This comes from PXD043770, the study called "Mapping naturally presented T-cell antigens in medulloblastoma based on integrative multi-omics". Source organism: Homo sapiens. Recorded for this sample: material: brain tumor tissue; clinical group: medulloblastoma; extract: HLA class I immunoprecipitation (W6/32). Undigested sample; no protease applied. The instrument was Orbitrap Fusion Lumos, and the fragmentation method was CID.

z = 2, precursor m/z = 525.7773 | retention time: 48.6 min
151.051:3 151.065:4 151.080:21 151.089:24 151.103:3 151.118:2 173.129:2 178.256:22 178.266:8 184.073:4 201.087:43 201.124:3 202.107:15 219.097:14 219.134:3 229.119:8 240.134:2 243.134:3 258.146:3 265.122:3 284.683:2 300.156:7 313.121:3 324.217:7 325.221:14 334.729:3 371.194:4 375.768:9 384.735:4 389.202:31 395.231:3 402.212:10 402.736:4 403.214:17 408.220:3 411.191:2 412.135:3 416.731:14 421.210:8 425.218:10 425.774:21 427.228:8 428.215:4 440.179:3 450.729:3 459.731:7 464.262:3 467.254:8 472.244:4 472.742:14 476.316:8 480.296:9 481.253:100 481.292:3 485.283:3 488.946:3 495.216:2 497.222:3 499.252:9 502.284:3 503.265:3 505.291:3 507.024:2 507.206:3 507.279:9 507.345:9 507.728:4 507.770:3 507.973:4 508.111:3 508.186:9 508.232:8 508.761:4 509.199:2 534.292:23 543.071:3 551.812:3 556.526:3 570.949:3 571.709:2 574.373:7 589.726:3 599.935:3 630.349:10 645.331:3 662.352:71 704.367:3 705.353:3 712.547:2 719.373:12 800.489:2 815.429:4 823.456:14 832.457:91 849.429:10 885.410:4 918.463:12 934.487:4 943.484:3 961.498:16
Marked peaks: 481.253 [b8++] | 832.457 [b7] | 662.352 [b5] | 201.087 [y2-H2O] | 389.202 [y4] | 534.292 [b4] | 961.498 [b8] | 472.742 [b8-NH3++] | 219.097 [y2] | 416.731 [b7++] | 719.373 [b6] | 630.349 [y6] | 499.252 [y5-H2O] | 421.210 [b3] | 300.156 [int GLE] | 428.215 [int QGLE] | 472.244 [b8-H2O++] | 815.429 [b7-NH3] | 371.194 [y4-H2O] | 243.134 [int LE] | 258.146 [b2] | 408.220 [b7-NH3++] | 943.484 [b8-H2O] | 645.331 [b5-NH3] | 240.134 [b2-H2O]
Possible identities:
  KEYLQGLEA (confidence 99%)
Mods: none | Calculated monoisotopic mass: 1049.5393 Da | Matched intensity: 52% | Bond coverage: 7 of 8 | Observed mass: 1049.540 Da | Order taken from the database: K1-E2